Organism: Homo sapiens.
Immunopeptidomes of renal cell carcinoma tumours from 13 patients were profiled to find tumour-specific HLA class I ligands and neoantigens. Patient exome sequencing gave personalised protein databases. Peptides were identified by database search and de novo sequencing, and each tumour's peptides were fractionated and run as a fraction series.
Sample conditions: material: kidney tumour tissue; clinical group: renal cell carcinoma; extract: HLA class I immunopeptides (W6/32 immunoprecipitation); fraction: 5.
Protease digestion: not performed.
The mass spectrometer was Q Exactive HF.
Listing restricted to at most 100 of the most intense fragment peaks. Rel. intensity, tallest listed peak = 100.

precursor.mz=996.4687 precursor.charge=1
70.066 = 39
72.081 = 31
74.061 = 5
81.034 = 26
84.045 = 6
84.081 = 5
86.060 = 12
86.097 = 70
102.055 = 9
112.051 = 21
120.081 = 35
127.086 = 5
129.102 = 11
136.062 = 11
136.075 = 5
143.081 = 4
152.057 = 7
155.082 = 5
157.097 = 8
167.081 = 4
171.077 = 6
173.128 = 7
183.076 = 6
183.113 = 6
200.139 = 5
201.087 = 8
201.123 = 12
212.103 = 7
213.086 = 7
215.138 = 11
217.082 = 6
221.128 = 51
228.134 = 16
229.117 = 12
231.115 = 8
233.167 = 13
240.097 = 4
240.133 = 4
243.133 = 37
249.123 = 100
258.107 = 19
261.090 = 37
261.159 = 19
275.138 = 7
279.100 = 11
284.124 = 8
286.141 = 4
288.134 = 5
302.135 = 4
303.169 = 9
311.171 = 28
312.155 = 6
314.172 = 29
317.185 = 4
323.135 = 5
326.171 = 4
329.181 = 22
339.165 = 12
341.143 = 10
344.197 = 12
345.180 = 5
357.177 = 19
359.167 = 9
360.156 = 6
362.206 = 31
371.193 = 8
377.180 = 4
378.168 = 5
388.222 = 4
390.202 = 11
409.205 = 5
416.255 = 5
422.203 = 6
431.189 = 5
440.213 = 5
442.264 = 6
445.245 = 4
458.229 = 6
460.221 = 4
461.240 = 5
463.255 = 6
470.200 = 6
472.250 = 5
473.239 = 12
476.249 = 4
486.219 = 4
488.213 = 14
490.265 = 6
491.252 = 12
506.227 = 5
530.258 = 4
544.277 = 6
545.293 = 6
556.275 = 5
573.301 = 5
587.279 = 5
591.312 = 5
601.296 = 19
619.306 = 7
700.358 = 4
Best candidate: TFLEAGVEM
Confidence: 99%
Modifications: none | Formula: C44H69N9O15S | Share of listed intensity explained: 50% | Bond coverage: 5 of 8 | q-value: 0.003 | Protein match: Talin-1 (TLN1, Q9Y490) | Position in protein: 1280-1288
Fragment annotation: 72.081 [immonium V], 74.061 [a1], 84.045 [immonium E-H2O], 86.097 [immonium L/I], 102.055 [immonium E], 120.081 [immonium F], 221.128 [a2], 228.134 [internal-AGV], 240.097 [internal-EAG-H2O], 249.123 [b2], 258.107 [internal-EAG], 261.090 [y2-H2O], 279.100 [y2], 286.141 [internal-GVE], 314.172 [internal-LEA], 357.177 [internal-EAGV], 360.156 [y3-H2O], 362.206 [b3], 371.193 [internal-LEAG], 378.168 [y3], 390.202 [internal-FLE], 461.240 [internal-FLEA], 463.255 [a4], 473.239 [b4-H2O], 488.213 [y5-H2O], 491.252 [b4], 506.227 [y5], 544.277 [b5-H2O], 591.312 [a6], 601.296 [b6-H2O], 619.306 [b6], 700.358 [b7-H2O]